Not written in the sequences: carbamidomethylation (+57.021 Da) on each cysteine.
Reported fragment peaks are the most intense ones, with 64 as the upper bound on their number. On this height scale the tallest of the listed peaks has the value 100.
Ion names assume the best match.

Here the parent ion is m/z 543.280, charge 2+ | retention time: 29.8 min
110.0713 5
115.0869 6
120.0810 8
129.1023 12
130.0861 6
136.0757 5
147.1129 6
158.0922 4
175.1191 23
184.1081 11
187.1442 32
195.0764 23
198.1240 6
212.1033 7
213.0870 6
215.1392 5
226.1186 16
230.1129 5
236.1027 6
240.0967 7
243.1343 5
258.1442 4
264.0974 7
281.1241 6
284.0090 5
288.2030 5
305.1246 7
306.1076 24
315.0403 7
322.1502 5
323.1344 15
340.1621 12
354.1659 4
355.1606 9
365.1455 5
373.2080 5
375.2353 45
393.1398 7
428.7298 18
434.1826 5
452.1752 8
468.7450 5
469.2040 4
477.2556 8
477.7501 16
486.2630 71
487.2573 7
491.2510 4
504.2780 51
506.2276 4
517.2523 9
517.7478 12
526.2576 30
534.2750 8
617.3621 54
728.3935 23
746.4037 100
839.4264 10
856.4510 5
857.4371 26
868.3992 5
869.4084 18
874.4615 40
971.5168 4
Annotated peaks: y1 175.1191, y2 288.2030, y3 375.2353, y4 504.2780, y5 617.3621, y6 746.4037, y7 874.4615, y8 971.5168, y8^2+ 486.2630, b2 212.1033, b3 340.1621, b4 469.2040, y1-NH3 158.0922, y6-H2O 728.3935, y7-H2O 856.4510, y7-NH3 857.4371, y7-H2O^2+ 428.7298, y8-H2O^2+ 477.2556, y8-NH3^2+ 477.7501, b2-NH3 195.0764, b3-H2O 322.1502, b3-NH3 323.1344, b4-NH3 452.1752, a2 184.1081, precursor-H2O^2+ 534.2750, int. PQ-CO 198.1240, int. EL-CO 215.1392, int. PQ 226.1186, int. EL 243.1343, int. PQE 355.1606
Candidates, best first: {"NPQELESIR": "90%"}
Modified residues: none
Formula: C45H76N14O17
Monoisotopic mass: 1084.5513 Da
Intensity explained: 68%
Protein's organism: Homo sapiens
Precursor neutral mass: 1084.545 Da
Order not shown by the fragments: none

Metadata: Source organism: Homo sapiens. The peptides come from proteins digested with trypsin. The method of fragmentation was HCD.